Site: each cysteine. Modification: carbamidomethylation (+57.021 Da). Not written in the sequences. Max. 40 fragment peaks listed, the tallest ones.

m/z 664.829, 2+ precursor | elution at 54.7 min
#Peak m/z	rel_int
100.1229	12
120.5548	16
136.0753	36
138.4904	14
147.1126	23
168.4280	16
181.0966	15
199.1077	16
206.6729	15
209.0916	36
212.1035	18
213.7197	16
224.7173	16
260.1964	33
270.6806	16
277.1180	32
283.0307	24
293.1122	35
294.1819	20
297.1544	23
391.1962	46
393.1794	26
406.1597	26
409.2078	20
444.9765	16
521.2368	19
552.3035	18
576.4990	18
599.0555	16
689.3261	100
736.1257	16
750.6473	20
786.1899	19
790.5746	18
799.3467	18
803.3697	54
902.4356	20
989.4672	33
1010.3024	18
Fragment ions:
147.11  y1 +K
393.18  y3 +MD
521.24  y4 +Q
689.33  y6 +PA
803.37  y7 +N
902.44  y8 +V
989.47  y9 +S
209.09  b2-H2O
409.21  b4-H2O
199.11  a2
297.15  int(PAQ)
Hits:
1) EPISVNPAQMDK (0.99)
Mods: none
Calculated monoisotopic mass: 1327.6442 Da
Bonds covered: 7 of 11
Protein: Carbonic anhydrase (cahz, A0A671VMP8)
Organism: Sparus aurata
Precursor neutral mass: 1327.643 Da
Order taken from the database: E1-I3, P7-A8, M10-D11

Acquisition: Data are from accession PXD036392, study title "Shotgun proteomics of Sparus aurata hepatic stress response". organism=Sparus aurata. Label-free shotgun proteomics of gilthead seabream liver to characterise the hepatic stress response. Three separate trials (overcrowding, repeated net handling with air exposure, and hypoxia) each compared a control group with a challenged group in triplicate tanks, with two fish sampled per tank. The sample was digested using trypsin. The peptides were measured on Q Exactive.